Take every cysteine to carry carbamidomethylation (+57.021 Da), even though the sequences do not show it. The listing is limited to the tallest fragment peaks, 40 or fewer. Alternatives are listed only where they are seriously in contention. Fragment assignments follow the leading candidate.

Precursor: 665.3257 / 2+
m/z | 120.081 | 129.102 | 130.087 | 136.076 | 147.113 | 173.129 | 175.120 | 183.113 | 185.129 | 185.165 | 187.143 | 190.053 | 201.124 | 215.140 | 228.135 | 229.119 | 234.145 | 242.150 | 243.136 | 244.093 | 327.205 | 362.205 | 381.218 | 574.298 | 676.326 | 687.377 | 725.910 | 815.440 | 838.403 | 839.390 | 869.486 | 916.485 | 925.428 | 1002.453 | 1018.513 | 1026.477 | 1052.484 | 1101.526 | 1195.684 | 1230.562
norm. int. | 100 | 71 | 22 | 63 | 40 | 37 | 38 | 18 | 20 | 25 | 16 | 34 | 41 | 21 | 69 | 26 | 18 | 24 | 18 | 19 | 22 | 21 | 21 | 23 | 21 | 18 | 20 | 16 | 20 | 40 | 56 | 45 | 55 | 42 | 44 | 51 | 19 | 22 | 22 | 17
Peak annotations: 147.113 y1 +K, 381.218 y3 +SF, 838.403 y8, 925.428 y9 +S, 1026.477 y10 +T, 1230.562 y12 +GF, 130.087 y1-NH3, 129.102 a2, 120.081 F immonium
Possible identities:
1. VGFTSDGDVASFK (98%)
Modifications: none; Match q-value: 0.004; Order not shown by the fragments: G2-F3, D6-A10, S11-F12
Probable co-eluting peptide: INVYYNEATGGK, 2+, precursor 664.83. Ions: 228.135 b2, 327.205 b3, 362.205 y4, 676.326 y7, 839.390 y8, 1002.453 y9, 1101.526 y10

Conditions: Enzymatic digestion was performed using trypsin. Recorded on Orbitrap Fusion Lumos.